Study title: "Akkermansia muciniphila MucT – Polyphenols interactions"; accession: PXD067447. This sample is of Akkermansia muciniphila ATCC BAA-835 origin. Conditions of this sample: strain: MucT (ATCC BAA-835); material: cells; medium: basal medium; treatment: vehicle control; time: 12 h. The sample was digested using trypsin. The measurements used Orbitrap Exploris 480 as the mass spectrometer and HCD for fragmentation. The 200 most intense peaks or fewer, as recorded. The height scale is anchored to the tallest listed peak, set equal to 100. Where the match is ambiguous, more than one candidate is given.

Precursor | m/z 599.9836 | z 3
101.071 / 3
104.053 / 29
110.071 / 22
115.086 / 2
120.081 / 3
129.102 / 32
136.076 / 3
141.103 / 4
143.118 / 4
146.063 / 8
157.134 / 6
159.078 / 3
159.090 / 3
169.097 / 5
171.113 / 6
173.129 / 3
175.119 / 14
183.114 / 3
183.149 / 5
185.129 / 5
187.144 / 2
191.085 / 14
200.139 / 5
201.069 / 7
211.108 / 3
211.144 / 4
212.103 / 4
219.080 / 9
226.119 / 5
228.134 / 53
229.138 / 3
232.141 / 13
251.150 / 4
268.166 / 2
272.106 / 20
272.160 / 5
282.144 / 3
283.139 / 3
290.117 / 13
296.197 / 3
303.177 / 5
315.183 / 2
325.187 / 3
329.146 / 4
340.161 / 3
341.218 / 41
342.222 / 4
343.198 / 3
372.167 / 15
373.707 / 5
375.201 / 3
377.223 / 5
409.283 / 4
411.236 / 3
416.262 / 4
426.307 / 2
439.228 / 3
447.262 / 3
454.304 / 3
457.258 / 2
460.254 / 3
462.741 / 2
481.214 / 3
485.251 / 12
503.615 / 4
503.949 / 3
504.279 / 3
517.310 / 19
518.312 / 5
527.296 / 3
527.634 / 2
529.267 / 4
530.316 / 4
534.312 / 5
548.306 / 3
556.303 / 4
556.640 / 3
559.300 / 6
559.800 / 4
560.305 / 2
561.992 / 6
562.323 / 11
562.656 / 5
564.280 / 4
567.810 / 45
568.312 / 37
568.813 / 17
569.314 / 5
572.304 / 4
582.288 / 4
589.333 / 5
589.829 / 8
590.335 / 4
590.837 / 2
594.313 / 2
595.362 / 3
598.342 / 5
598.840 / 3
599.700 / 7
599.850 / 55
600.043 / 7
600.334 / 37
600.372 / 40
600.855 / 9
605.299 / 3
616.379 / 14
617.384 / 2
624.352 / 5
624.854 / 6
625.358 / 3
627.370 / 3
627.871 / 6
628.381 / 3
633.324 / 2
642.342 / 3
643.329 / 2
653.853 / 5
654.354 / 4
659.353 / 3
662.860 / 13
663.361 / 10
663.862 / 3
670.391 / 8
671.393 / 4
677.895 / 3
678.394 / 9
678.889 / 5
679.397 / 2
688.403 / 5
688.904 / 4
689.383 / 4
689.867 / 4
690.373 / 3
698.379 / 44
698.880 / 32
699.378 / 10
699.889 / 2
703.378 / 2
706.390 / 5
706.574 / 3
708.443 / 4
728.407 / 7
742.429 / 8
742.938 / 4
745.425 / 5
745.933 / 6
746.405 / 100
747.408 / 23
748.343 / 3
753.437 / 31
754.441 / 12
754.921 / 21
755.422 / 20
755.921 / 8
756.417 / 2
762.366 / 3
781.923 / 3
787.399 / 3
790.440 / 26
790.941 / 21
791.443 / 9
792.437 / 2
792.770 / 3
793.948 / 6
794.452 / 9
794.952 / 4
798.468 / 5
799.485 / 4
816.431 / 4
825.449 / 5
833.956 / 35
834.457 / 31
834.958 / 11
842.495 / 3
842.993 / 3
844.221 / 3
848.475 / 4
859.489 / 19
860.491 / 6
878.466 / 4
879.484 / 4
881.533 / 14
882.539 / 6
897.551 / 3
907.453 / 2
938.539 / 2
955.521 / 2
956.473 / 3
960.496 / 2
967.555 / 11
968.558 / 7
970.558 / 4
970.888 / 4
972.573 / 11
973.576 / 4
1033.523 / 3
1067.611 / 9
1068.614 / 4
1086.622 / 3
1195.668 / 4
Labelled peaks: 175.119 is y1 +R, 232.141 is y2 +G, 303.177 is y3 +A, 416.262 is y4 +I, 517.310 is y5 +T, 616.379 is y6 +V, 753.437 is y7 +H, 377.223 is y7^2+, 881.533 is y8 +K, 1067.611 is y9 +W, 534.312 is y9^2+, 1195.668 is y10 +Q, 598.342 is y10^2+, 662.860 is y11^2+ +E, 698.379 is y12^2+ +A, 754.921 is y13^2+ +L, 503.615 is y13^3+, 790.440 is y14^2+ +A, 527.296 is y14^3+, 833.956 is y15^2+ +S, 556.303 is y15^3+, 219.080 is b2 +MS, 290.117 is b3 +A, 589.333 is y10-H2O^2+, 589.829 is y10-NH3^2+, 653.853 is y11-H2O^2+, 689.867 is y12-NH3^2+, 746.405 is y13-NH3^2+, 781.923 is y14-NH3^2+, 825.449 is y15-NH3^2+, 201.069 is b2-H2O, 272.106 is b3-H2O, 191.085 is a2, 594.313 is precursor-NH3^3+, 157.134 is int(AL-CO), 159.078 is int(SA), 185.129 is int(AL), 272.160 is int(SAL), 315.183 is int(WK), 329.146 is int(AEQ), 343.198 is int(SALA), 101.071 is Q immonium, 104.053 is M immonium, 110.071 is H immonium, 159.090 is W immonium, 503.949 is y13^3+ iso1, 504.279 is y13^3+ iso2, 518.312 is y5 iso1, 527.634 is y14^3+ iso1, 556.640 is y15^3+ iso1, 590.335 is y10-NH3^2+ iso1, 590.837 is y10-NH3^2+ iso2, 598.840 is y10^2+ iso1, 617.384 is y6 iso1, 654.354 is y11-H2O^2+ iso1, 663.361 is y11^2+ iso1, 663.862 is y11^2+ iso2, 690.373 is y12-NH3^2+ iso1, 698.880 is y12^2+ iso1, 699.378 is y12^2+ iso2, 754.441 is y7 iso1, 755.422 is y13^2+ iso1, 755.921 is y13^2+ iso2, 756.417 is y13^2+ iso3, 790.941 is y14^2+ iso1, 791.443 is y14^2+ iso2, 834.457 is y15^2+ iso1, 834.958 is y15^2+ iso2, 882.539 is y8 iso1, 1068.614 is y9 iso1
Candidates: {"MSALAEQWKHVTIAGR": "90%"}
Mods: none
Monoisotopic mass: 1796.9356 Da
Bonds covered: 15 of 15
Protein: Adenylosuccinate lyase (Amuc_1941, B2UNN8)
Organism: Akkermansia muciniphila
Residues the ladder does not order: none